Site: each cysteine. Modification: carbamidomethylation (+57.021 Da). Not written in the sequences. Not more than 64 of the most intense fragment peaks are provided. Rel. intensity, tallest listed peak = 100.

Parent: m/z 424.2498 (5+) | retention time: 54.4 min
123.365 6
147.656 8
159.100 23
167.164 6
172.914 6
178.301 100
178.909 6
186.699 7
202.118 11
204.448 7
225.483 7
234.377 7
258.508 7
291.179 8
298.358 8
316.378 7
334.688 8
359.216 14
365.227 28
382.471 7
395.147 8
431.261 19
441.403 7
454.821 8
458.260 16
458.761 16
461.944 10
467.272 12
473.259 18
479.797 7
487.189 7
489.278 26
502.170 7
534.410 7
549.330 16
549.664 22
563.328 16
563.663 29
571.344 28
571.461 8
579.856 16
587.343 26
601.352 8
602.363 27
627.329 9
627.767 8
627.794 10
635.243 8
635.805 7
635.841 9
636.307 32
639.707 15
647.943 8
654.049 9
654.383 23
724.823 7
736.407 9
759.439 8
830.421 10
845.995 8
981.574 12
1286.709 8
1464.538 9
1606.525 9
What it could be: {"SPTKAPHLQLIEGKKNSLR": 0.99}
Matched intensity: 44%
Bonds covered: 10 of 18
Organism: Homo sapiens
Observed mass: 2116.213 Da
Order taken from the database: S1-P2, T3-K4, A5-H7, L8-Q9, E12-G13, S17-L18
Fragment annotation: 159.100 (z1), 202.118 (c2), 359.216 (z3), 365.227 (z6²⁺), 431.261 (c4), 458.260 (z8²⁺), 458.761 (z8²⁺+i), 473.259 (z4), 489.278 (c9²⁺), 549.330 (c15³⁺), 549.664 (c15³⁺+i), 563.328 (z15³⁺), 563.663 (z15³⁺+i), 571.344 (z10²⁺), 587.343 (c16³⁺), 601.352 (z5), 602.363 (c11²⁺), 639.707 (z17³⁺), 654.049 (c18³⁺), 736.407 (c7), 759.439 (c14²⁺)

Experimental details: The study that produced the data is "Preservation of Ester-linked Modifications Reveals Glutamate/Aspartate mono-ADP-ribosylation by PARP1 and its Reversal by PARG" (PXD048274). The biological material was derived from Homo sapiens. The proteins were cleaved with trypsin. Instrument: Orbitrap Fusion Lumos (fragmentation by ETD).